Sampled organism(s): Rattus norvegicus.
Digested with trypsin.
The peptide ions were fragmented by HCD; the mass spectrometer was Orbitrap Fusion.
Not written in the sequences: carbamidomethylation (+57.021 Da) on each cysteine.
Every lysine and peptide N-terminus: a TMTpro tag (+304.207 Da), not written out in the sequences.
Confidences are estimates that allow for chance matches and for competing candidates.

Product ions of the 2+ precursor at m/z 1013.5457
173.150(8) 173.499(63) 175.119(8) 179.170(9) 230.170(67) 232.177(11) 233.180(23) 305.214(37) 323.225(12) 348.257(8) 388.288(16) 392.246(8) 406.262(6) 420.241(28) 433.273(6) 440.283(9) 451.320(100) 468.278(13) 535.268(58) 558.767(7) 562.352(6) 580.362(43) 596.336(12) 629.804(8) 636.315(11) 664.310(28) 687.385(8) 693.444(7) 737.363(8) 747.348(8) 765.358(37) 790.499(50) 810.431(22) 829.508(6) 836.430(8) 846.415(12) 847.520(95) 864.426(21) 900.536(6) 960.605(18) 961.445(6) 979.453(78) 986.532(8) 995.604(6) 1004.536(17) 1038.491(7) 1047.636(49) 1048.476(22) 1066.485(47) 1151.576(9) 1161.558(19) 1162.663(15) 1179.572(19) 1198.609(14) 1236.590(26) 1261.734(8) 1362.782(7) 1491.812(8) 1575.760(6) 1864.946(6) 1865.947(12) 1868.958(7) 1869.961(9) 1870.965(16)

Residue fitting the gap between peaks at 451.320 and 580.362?
With a residue mass of 129.043, glutamate (E) matches the gap of 129.042.

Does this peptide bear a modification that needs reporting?
None.

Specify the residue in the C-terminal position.
K = lysine.

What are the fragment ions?
305.214 whole tag, 392.246 a1+, 420.241 b1+, 451.320 y1+, 535.268 b2+, 562.352 y2-H2O+, 580.362 y2+, 636.315 a3+, 664.310 b3+, 693.444 y3+, 737.363 a4+, 747.348 b4-H2O+, 765.358 b4+, 790.499 y4+, 829.508 y5-H2O+, 836.430 a5+, 846.415 b5-H2O+, 847.520 y5+, 864.426 b5+, 960.605 y6+, 961.445 b6-H2O+, 979.453 b6+, 1004.536 precursor-H2O++, 1038.491 a7+, 1047.636 y7+, 1048.476 b7-H2O+, 1066.485 b7+, 1151.576 a8+, 1161.558 b8-H2O+, 1162.663 y8+, 1179.572 b8+, 1236.590 b9+, 1261.734 y9+, 1362.782 y10+, 1491.812 y11+, 1575.760 b12+

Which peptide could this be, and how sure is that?
DDETVDSLGPLEK
Certainty: secure, 99%
Could also be: nothing close

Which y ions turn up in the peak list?
y1, y2, y3, y4, y5, y6, y7, y8, y9, y10 and y11.

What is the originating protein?
Cell division cycle 23 (Cdc23, A0A8I6AB31), residues 131 to 143.